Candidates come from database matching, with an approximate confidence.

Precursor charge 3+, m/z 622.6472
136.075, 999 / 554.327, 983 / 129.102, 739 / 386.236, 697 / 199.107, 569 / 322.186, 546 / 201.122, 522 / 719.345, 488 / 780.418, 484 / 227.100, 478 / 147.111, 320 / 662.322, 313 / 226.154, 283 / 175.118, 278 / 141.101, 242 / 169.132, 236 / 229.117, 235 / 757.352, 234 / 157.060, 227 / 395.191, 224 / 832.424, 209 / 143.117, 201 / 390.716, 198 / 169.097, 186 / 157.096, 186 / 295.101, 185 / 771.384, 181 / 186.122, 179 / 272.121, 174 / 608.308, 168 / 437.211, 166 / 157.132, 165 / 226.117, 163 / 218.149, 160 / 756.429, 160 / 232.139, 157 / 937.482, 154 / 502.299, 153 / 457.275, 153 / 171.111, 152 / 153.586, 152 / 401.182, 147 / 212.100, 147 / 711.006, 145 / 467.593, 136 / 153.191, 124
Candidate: DLTPKDTPSMPEPAPAAK [90%]
Mods: none
Formula: C81H132N20O28S
Theoretical neutral mass: 1864.9241 Da
Precursor mass error: -2.3 ppm
Matched intensity: 37%
Backbone bonds with an ion: 8 of 17
Organism: Nitrospira moscoviensis
Neutral mass: 1864.920 Da
Order taken from the database: D1-L2, T3-T7, P8-M10, P11-E12, P15-A16
Peak labels:
y1-H2O	129.10
y1	147.11
a2	201.12
y2	218.15
b2	229.12
y4	386.24
y8^2	390.72
internal PEPA	395.19
y5	457.28
y6	554.33
b7	771.38
y8	780.42

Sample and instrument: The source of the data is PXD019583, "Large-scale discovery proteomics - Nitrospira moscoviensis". Material from Nitrospira moscoviensis was analysed. Conditions of this sample: run type: fraction series; strain: M-1; genome: NZ_CP011801.1; material: cells; medium: NOB mineral salts medium with nitrite; setting: membrane bioreactor, steady state; extract: soluble protein fraction, high pH reversed-phase fractionated; fraction: high pH fraction 3. The digesting enzyme was trypsin. Note that the instrument was Q Exactive.